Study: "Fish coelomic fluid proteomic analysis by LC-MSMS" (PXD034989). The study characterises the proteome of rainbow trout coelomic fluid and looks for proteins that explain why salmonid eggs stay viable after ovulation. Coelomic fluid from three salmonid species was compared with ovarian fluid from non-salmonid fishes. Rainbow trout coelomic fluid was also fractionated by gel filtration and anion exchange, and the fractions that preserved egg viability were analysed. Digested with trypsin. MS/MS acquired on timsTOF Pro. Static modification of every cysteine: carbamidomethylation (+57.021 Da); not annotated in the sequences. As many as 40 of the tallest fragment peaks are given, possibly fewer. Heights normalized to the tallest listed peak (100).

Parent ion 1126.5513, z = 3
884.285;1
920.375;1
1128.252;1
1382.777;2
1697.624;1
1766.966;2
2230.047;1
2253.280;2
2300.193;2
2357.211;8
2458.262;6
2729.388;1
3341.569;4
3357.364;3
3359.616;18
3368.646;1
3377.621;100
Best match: QACSSDTGLTGPFSSDPSSITTAQIHLPFNLK, 60%
Fragment annotation:
| m/z | ion |
|---|---|
| 920.375 | b9 |
| 1382.777 | y12 |
| 1766.966 | y16 |
| 2300.193 | y21 |
| 2357.211 | y22 |
| 2458.262 | y23 |
| 2729.388 | y26 |
| 3377.621 | precursor |